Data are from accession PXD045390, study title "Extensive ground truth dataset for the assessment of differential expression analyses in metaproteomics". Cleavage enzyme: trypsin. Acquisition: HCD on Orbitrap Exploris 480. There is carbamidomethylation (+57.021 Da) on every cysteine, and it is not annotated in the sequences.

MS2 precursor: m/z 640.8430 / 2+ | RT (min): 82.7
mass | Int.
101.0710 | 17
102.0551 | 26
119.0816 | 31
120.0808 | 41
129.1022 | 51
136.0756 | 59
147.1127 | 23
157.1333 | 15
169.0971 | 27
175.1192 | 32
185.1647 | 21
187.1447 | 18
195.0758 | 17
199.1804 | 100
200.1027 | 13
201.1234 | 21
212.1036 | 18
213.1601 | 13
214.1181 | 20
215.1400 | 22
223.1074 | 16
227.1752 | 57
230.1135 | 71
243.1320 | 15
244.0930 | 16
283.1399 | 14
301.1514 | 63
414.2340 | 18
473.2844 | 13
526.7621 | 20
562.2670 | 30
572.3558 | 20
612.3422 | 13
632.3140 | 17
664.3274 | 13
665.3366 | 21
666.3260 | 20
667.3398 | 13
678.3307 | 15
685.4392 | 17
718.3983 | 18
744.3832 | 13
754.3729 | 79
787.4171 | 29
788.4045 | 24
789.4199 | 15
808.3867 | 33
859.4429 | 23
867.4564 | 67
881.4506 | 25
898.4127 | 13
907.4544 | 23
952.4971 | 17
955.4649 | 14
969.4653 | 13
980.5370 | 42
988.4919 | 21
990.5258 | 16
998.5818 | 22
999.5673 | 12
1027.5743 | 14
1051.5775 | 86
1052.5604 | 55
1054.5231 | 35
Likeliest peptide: TQALISIDTYR - 99%
Mods: none | Calculated monoisotopic mass: 1279.6772 Da | Precursor mass error: -4.5 ppm | Share of listed intensity explained: 33% | Observed mass: 1279.671 Da
Assignments: y1+ 175.1192; y5+ 667.3398; y6+ 754.3729; y7+ 867.4564; y8+ 980.5370; y9+ 1051.5775; b2+ 230.1135; b3+ 301.1514; b4+ 414.2340; b2-H2O+ 212.1036; b3-H2O+ 283.1399; Q immonium 101.0710; Y immonium 136.0756